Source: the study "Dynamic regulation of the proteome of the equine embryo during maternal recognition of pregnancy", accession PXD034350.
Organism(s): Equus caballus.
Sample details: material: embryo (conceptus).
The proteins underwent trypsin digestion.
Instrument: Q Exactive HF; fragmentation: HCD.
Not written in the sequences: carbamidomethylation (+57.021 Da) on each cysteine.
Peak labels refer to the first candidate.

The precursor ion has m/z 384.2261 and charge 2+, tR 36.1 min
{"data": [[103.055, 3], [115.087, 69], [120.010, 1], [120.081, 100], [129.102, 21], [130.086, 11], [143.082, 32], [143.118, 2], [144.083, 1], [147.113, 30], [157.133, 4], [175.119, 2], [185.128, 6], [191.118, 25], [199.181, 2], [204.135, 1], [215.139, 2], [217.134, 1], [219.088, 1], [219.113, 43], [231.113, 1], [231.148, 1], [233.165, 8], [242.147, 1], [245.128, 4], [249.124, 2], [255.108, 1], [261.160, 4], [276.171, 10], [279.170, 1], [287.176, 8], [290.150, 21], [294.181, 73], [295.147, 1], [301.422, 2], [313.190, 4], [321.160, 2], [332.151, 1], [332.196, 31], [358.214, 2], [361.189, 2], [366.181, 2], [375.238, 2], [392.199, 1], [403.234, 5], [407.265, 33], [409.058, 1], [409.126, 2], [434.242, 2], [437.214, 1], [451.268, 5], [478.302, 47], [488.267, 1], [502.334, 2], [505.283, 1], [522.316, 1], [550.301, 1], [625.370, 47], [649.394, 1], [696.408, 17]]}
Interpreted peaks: a2 at 115.087; F immonium at 120.081; y1-H2O at 129.102; y1-NH3 at 130.086; b2 at 143.082; b2 13C at 144.083; y1 at 147.113; int. AL-CO at 157.133; int. AL at 185.128; int. AF-CO at 191.118; int. AF at 219.113; int. LF-CO at 233.165; int. LF at 261.160; y2-H2O at 276.171; b3 at 290.150; y2 at 294.181; y5^2+ at 313.190; int. FAL at 332.196; b4 at 361.189; int. AFAL at 403.234; y3 at 407.265; y4 at 478.302; y5 at 625.370; y6 at 696.408
ID: AAFALFK
Probability correct: 99%
Mods: none
Elemental formula: C39H58N8O8
Calculated monoisotopic mass: 766.4378 Da
Error: -0.1 ppm
Matched intensity: 91%
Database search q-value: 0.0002
Organism: Equus caballus
Measured neutral mass: 766.438 Da
Residues whose order the peaks leave open: none